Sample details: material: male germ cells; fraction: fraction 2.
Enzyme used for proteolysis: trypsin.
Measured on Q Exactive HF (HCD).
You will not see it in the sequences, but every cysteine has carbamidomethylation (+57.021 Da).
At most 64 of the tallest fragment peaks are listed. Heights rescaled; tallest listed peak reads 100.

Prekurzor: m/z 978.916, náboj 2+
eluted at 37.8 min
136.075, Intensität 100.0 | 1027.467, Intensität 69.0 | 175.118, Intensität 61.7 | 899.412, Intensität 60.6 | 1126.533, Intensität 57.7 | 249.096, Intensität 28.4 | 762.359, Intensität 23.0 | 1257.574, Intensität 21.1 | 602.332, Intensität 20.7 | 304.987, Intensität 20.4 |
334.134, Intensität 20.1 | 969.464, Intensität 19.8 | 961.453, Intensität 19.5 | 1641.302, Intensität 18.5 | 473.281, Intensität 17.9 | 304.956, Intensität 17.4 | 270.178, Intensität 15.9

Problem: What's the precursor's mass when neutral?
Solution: Neutral mass = 2 × (m/z − 1.00728) = 1955.817 Da.

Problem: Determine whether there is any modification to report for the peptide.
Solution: No modification to report.

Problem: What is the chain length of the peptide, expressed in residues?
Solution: 16 residues long.

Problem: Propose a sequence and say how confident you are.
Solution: STYCSTMVQHCEALNR (99%)

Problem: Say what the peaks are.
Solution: 136.08 -> imm. Y, 175.12 -> y(1), 334.13 -> b(3)-H2O, 473.28 -> y(4), 762.36 -> y(6), 899.41 -> y(7), 1027.47 -> y(8), 1126.53 -> y(9), 1257.57 -> y(10)

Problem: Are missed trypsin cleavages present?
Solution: No, none.